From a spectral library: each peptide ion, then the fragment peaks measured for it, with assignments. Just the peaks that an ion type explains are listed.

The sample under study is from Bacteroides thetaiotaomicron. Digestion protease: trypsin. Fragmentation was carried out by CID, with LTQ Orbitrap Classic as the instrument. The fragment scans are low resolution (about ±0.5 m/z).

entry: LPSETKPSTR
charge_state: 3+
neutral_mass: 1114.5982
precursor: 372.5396
Peak m/z,Int.,Annotation
175.07,67,y1
211.12,62,b2
276.31,49,y2
334.94,579,y9 3+
336.22,103,y6-H2O 2+
345.25,100,y6 2+ or y3-H2O
363.04,821,y3
363.99,276,y3 isotope
427.26,46,b4
444.35,140,y8-H2O 2+
453.40,525,y8 2+
460.34,92,y4
501.83,999,y9 2+
Conf.: 0.98

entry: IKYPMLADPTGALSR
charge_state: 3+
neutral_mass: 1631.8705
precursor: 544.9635
Peak m/z,Int.,Annotation
242.17,107,b2
262.25,30,y2
342.35,191,y7-H2O 2+
351.35,999,y7 2+
373.80,24,b6 2+
375.42,70,y3
399.92,162,y8-H2O 2+
405.32,112,b3
408.97,263,y8 2+
435.38,126,y9-H2O 2+
444.35,65,y9 2+
446.33,54,y4
466.93,471,b8 2+
503.37,250,y5
504.47,27,y5 isotope
515.34,33,b9 2+
566.05,63,b10 2+
594.43,34,b11 2+
604.45,108,y6
606.01,299,y12-H2O 2+
629.98,54,b12 2+
633.43,39,b5
687.37,497,y13-H2O 2+
696.59,466,y13 2+
701.48,459,y7
702.51,77,y7 isotope
746.45,134,b6
747.53,21,b6 isotope
798.49,70,y8-H2O
816.63,167,y8
869.54,30,y9-H2O
932.52,567,b8
933.51,114,b8 isotope
Conf.: 0.99